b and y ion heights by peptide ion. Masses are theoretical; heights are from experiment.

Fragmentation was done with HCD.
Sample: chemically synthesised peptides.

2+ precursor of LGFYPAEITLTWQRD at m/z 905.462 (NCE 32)
171.113 [7] [b2]
318.181 [39] [b3]
418.204 [5] [y3]
604.284 [9] [y4]
665.344 [10] [y11++]
705.331 [15] [y5]
746.875 [4] [y12++]
818.416 [10] [y6]
919.463 [35] [y7]
1032.547 [22] [y8]
1161.590 [18] [y9]
1232.627 [13] [y10]
1329.680 [100] [y11]
1492.743 [4] [y12]

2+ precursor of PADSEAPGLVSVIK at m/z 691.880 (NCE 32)
147.113 [33] [y1]
169.097 [49] [b2]
260.197 [25] [y2]
284.124 [63] [b3]
359.265 [7] [y3]
371.156 [15] [b4]
446.297 [20] [y4]
500.199 [21] [b5]
545.366 [10] [y5]
571.236 [29] [b6]
643.354 [6] [y13++]
715.471 [8] [y7]
812.524 [100] [y8]
838.394 [13] [b9]
883.561 [44] [y9]
937.463 [9] [b10]
1012.604 [12] [y10]
1024.495 [7] [b11]
1099.636 [15] [y11]
1214.663 [31] [y12]
1285.700 [25] [y13]

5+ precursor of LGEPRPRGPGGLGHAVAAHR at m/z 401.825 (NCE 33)
156.593 [3] [y2++]
171.113 [12] [b2]
175.119 [38] [y1]
192.111 [2] [y3++]
227.630 [4] [y4++]
254.477 [2] [y7+++]
277.158 [4] [b5++]
277.164 [4] [y5++]
300.155 [2] [b3]
311.179 [2] [y9+++]
312.178 [12] [y2]
312.682 [3] [y6++]
381.212 [6] [y7++]
381.544 [2] [y12+++]
383.215 [23] [y3]
409.723 [5] [y8++]
452.585 [2] [y14+++]
454.252 [100] [y4]
461.253 [4] [b14+++]
484.932 [7] [b15+++]
484.936 [7] [y15+++]
509.283 [2] [b10++]
523.286 [2] [y11++]
537.794 [21] [b11++]
553.320 [65] [y5]
569.320 [2] [y17+++]
594.336 [3] [b12++]
600.323 [3] [y13++]
622.847 [29] [b13++]
624.358 [37] [y6]
691.376 [6] [b14++]

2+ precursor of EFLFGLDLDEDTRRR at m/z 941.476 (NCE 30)
175.119 [90] [y1]
277.118 [13] [b2]
331.220 [7] [y2]
390.202 [9] [b3]
474.236 [2] [y7++]
530.778 [100] [y8++]
537.271 [4] [b4]
588.369 [28] [y4]
594.292 [4] [b5]
644.834 [2] [y10++]
673.345 [4] [y11++]
703.396 [10] [y5]
707.376 [6] [b6]
746.879 [5] [y12++]
803.421 [3] [y13++]
822.403 [12] [b7]
832.438 [24] [y6]
854.420 [31] [b14++]
876.955 [18] [y14++]
935.487 [5] [b8]
1050.514 [15] [b9]
1060.549 [6] [y8]
1294.584 [5] [b11]
1551.733 [4] [b13]
1707.834 [21] [b14]

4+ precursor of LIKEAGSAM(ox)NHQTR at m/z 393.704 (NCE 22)
175.119 [1] [y1]
227.175 [6] [b2]
242.660 [1] [b4++]
271.146 [2] [y4++]
276.167 [3] [y2]
278.179 [3] [b5++]
291.805 [2] [y7+++]
306.689 [2] [b6++]
320.815 [4] [y8+++]
328.167 [2] [y5++]
339.823 [2] [y9+++]
350.205 [1] [b7++]
363.502 [1] [y10+++]
390.197 [1] [b11+++]
401.685 [8] [y6++]
404.225 [6] [y3]
437.203 [19] [y7++]
449.214 [100] [y12+++]
480.719 [19] [y8++]
484.313 [2] [b4]
486.909 [96] [y13+++]
509.230 [22] [y9++]
541.284 [2] [y4]
544.749 [16] [y10++]
555.350 [2] [b5]
609.270 [37] [y11++]
612.372 [3] [b6]
655.327 [2] [y5]
673.318 [4] [y12++]
699.404 [1] [b7]
802.362 [1] [y6]

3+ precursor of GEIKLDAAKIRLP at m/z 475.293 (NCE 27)
116.071 [10] [y1]
187.071 [30] [b2]
229.155 [2] [y2]
249.674 [1] [y4++]
300.155 [5] [b3]
313.721 [22] [y5++]
328.684 [1] [b6++]
349.240 [12] [y6++]
364.203 [2] [b7++]
384.758 [69] [y7++]
385.256 [37] [y3]
428.250 [5] [b4]
442.272 [10] [y8++]
463.769 [1] [b9++]
498.340 [70] [y4]
498.814 [52] [y9++]
520.311 [2] [b10++]
541.334 [6] [b5]
562.861 [100] [y10++]
598.362 [4] [b11++]
619.403 [81] [y11++]
626.435 [29] [y5]
654.904 [6] [b12++]
656.361 [27] [b6]
683.924 [1] [y12++]
697.472 [7] [y6]
727.398 [15] [b7]
768.509 [3] [y7]
798.436 [13] [b8]
883.536 [4] [y8]
926.531 [1] [b9]
996.620 [4] [y9]

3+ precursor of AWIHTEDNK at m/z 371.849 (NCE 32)
147.113 [38] [y1]
258.124 [20] [b2]
261.156 [100] [y2]
303.640 [1] [y5++]
372.170 [60] [y6++]
376.183 [20] [y3]
428.712 [9] [y7++]
505.225 [18] [y4]
521.751 [2] [y8++]
606.273 [66] [y5]
743.332 [36] [y6]
856.416 [6] [y7]

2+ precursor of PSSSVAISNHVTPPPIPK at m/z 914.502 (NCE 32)
147.113 [12] [y1]
185.092 [7] [b2]
244.166 [100] [y2]
272.124 [5] [b3]
359.156 [8] [b4]
454.302 [9] [y4]
458.225 [6] [b5]
490.743 [2] [b10++]
529.262 [15] [b6]
551.355 [22] [y5]
590.801 [2] [b12++]
639.328 [6] [b13++]
642.346 [5] [b7]
648.408 [55] [y6]
687.854 [6] [b14++]
749.456 [11] [y7]
822.459 [3] [y16++]
848.524 [3] [y8]
865.975 [2] [y17++]
980.480 [13] [b10]
985.583 [5] [y9]
1079.548 [15] [b11]
1099.626 [4] [y10]
1180.596 [32] [b12]
1186.658 [17] [y11]
1277.648 [4] [b13]
1299.742 [6] [y12]
1370.779 [11] [y13]
1374.701 [3] [b14]
1556.880 [2] [y15]
1584.838 [9] [b16]

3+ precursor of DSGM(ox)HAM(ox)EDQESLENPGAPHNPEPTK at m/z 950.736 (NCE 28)
147.113 [8] [y1]
203.066 [2] [b2]
248.160 [4] [y2]
260.088 [2] [b3]
345.213 [43] [y3]
407.123 [4] [b4]
411.709 [4] [y7++]
460.235 [33] [y8++]
474.256 [2] [y4]
495.754 [6] [y9++]
503.666 [3] [b9++]
544.182 [8] [b5]
567.695 [12] [b10++]
571.309 [39] [y5]
572.791 [100] [y11++]
615.219 [12] [b6]
629.812 [26] [y12++]
632.216 [21] [b11++]
675.732 [29] [b12++]
685.352 [19] [y6]
694.334 [7] [y13++]
732.274 [5] [b13++]
750.876 [3] [y14++]
762.255 [8] [b7]
794.392 [5] [y15++]
796.796 [15] [b14++]
822.410 [3] [y7]
853.817 [8] [b15++]
891.297 [6] [b8]
919.463 [94] [y8]
966.373 [4] [b18++]
990.500 [8] [y9]
1006.324 [12] [b9]
1047.522 [19] [y10]
1083.429 [4] [b20++]
1134.383 [8] [b10]
1140.450 [10] [b21++]
1144.575 [88] [y11]
1154.013 [4] [y21++]
1222.543 [5] [y22++]
1253.498 [11] [b23++]
1258.617 [24] [y12]
1263.425 [15] [b11]
1350.457 [10] [b12]
1387.660 [13] [y13]
1463.541 [6] [b13]
1587.776 [3] [y15]
1592.584 [11] [b14]
1706.627 [10] [b15]

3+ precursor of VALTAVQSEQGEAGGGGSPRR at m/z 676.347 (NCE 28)
171.113 [31] [b2]
284.197 [11] [b3]
385.245 [13] [b4]
456.282 [10] [b5]
629.300 [14] [y13++]
672.816 [28] [y14++]
736.845 [48] [y15++]
786.380 [70] [y16++]
821.898 [81] [y17++]
872.422 [100] [y18++]
928.964 [60] [y19++]
964.483 [19] [y20++]

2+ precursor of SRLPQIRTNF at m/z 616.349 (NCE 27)
166.086 [27] [y1]
244.140 [43] [b2]
280.129 [4] [y2]
357.224 [23] [b3]
381.177 [6] [y3]
426.264 [35] [b7++]
438.240 [44] [y7++]
476.788 [16] [b8++]
494.782 [15] [y8++]
533.809 [54] [b9++]
537.278 [13] [y4]
582.336 [23] [b5]
650.362 [11] [y5]
695.420 [26] [b6]
875.473 [100] [y7]
988.557 [79] [y8]

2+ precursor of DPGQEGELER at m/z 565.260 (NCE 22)
175.119 [12] [y1]
213.087 [23] [b2]
270.108 [14] [b3]
304.162 [10] [y2]
398.167 [51] [b4]
417.246 [14] [y3]
430.709 [9] [y7++]
459.220 [26] [y8++]
507.746 [78] [y9++]
527.210 [41] [b5]
546.288 [4] [y4]
603.310 [73] [y5]
713.274 [8] [b7]
732.352 [100] [y6]
826.358 [4] [b8]
860.411 [20] [y7]
917.432 [47] [y8]
955.400 [8] [b9]

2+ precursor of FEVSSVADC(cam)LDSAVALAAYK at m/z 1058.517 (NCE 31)
147.113 [24] [y1]
277.118 [100] [b2]
310.176 [23] [y2]
376.187 [31] [b3]
381.213 [31] [y3]
452.250 [48] [y4]
463.219 [14] [b4]
550.251 [7] [b5]
565.334 [29] [y5]
636.372 [35] [y6]
735.440 [17] [y7]
806.477 [11] [y8]
893.509 [16] [y9]
1008.536 [22] [y10]
1121.620 [15] [y11]
1281.651 [18] [y12]
1396.678 [30] [y13]
1467.715 [51] [y14]
1566.783 [9] [y15]
1740.847 [9] [y17]

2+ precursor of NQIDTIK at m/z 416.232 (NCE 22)
147.113 [27] [y1]
243.109 [44] [b2]
260.197 [3] [y2]
356.193 [5] [b3]
359.211 [7] [y6++]
361.245 [7] [y3]
476.271 [46] [y4]
589.356 [100] [y5]
717.414 [12] [y6]